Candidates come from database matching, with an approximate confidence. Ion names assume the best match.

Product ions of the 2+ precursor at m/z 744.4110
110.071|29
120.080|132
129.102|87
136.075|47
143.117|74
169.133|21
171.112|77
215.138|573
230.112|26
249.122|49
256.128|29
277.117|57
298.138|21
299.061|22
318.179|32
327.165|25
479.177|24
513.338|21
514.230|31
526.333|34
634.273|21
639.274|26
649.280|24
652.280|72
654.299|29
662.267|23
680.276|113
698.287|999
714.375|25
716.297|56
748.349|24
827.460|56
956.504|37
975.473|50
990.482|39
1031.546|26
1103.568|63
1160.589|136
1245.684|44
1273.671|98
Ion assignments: 120.080 is F immonium, 143.117 is a2, 171.112 is b2, 215.138 is y2, 318.179 is b3, 479.177 is internal FESD, 513.338 is y5, 649.280 is b6, 748.349 is b7, 975.473 is b9, 1103.568 is b10, 1160.589 is b11, 1245.684 is a12, 1273.671 is b12
Suggested sequence: AVFESDVNLKGIPV
Chance of being right: 0.99
Lower-ranked matches: nothing close
PTMs: none | Calculated mass: 1486.8031 Da | Precursor error: +2.9 ppm | Backbone bonds with an ion: 8 of 13 | From protein: Platelet glycoprotein 4 (CD36, P16671) | Protein positions: 277-290 | Taxon: Homo sapiens | Residues the ladder does not order: A1-V2, E4-D6, N8-L9, P13-V14

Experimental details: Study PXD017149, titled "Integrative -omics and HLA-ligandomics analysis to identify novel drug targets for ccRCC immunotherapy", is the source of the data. Source species: Homo sapiens. Conditions of this sample: material: tumor tissue; clinical group: clear cell renal cell carcinoma; extract: HLA class II peptides (Tü39 and L243 immunoprecipitation). Protease treatment was omitted before the peptides were measured. Measured on LTQ Orbitrap (HCD).